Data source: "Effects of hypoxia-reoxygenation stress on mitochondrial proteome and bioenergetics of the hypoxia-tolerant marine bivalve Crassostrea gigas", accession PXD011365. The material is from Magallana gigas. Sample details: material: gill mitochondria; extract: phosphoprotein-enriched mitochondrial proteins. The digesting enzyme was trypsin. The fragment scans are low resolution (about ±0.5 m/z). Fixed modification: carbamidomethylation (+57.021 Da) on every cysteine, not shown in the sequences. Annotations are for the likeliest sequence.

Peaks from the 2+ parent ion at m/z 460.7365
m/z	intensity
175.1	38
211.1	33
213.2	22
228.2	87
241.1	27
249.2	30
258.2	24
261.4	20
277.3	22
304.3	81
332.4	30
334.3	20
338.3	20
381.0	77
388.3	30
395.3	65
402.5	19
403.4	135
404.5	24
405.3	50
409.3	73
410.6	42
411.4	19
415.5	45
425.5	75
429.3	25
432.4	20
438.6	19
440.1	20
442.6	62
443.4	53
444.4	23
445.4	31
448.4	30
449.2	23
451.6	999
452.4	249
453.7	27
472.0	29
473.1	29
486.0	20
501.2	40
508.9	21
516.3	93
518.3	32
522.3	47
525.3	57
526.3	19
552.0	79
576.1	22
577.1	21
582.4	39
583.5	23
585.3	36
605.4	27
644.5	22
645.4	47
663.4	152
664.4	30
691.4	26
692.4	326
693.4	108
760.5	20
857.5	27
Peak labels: y1 (175.1); b2 (258.2); y2 (304.3); y3 (403.4); y3 iso1 (404.5); b3 (405.3); parent-H2O(2+) (451.6); y4 (516.3); b4 (518.3); y5-H2O (645.4); y5 (663.4); y5 iso1 (664.4)
Top hit: CPFLVER (prob. 0.99)
Modifications: only the fixed ones; Formula: C41H65N11O11S; Error: -0.1 ppm; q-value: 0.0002; Measured neutral mass: 919.458 Da; Order taken from the database: C1-P2